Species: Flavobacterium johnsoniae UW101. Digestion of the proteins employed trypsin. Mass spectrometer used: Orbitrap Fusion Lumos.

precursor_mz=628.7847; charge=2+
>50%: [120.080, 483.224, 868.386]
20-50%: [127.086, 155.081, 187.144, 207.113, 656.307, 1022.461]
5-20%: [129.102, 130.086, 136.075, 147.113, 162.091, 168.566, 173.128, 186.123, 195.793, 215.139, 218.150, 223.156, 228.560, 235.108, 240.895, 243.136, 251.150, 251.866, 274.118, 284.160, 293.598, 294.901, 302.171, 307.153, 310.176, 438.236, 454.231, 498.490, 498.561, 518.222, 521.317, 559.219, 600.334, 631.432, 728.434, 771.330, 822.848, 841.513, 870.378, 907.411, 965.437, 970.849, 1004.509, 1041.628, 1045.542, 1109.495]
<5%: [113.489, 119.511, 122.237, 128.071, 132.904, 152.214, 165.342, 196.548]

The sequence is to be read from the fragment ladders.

The precursor ion at m/z 628.7847 carries charge 2+, so its neutral mass is 1255.555 Da.

Reading the y ions from the C-terminus, with water plus a proton (19.018) as the start:
y1 147.113: +128.095 = K
y2 310.176: +163.063 = Y
y3 438.236: +128.060 = Q
y5 656.307: +218.071 = maybe A + M(+15.99), or M + S; order not shown
y6 771.330: +115.023 = D
y7 868.386: +97.056 = P
y8 965.437: +97.051 = P
y9 1022.461: +57.024 = G
y10 1109.495: +87.034 = S
What is left from the last y ion to MH+: 147.07 = F

So far the sequence reads FSGPPD<gap 218.071>QYK, with masses in place of the unread parts.

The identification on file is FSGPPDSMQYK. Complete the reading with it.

- SM: calculated 218.073, observed 218.071
Whole peptide: calculated 1255.554 Da, measured 1255.555.

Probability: 99%
Fragment assignments: 868.39 y(7)+ | 120.08 immonium F | 483.22 y(8)++ | 1022.46 y(9)+ | 127.09 internal-GP-CO | 656.31 y(5)+ | 207.11 a(2)+ | 155.08 internal-GP | 965.44 y(8)+ | 129.10 y(1)-H2O+ | 1109.50 y(10)+ | 274.12 b(3)-H2O+ | 130.09 y(1)-NH3+ | 147.11 y(1)+ | 771.33 y(6)+ | 310.18 y(2)+ | 438.24 y(3)+ | 136.08 immonium Y | 559.22 internal-PDSMQ | 235.11 b(2)+